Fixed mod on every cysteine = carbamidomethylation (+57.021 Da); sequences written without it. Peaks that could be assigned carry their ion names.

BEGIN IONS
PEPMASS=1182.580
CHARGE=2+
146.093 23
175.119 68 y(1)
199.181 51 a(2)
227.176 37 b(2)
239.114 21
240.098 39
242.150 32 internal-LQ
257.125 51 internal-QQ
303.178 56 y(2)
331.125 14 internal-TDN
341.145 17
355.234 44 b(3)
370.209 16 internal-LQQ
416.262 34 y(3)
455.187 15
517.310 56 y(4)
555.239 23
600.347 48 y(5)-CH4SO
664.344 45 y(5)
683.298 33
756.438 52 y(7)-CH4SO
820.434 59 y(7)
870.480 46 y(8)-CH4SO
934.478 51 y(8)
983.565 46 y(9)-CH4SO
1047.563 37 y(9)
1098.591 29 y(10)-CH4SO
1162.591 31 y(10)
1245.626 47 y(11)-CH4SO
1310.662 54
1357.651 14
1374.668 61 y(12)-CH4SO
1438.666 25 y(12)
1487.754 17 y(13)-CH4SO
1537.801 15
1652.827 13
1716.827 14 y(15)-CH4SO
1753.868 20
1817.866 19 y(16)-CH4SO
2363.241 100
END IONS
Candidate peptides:
#1 ILQQTDNLEM[Oxidation]DLNGVM[Oxidation]TLQR - 0.99
Modifications: oxidation on M10 and oxidation on M16; Chemical formula: C97H166N28O36S2; Calculated mass: 2363.1461 Da; Matched intensity: 74%; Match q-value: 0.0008; Precursor neutral mass: 2363.145 Da; Order not shown by the fragments: Q4-L8, E9-M10, G14-V15

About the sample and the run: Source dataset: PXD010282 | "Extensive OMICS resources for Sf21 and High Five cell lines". Organisms in this study: Spodoptera frugiperda and Trichoplusia ni. Proteins were cut into peptides with trypsin. Processing: isotope clusters collapsed and converted to charge 1; other peaks left as measured.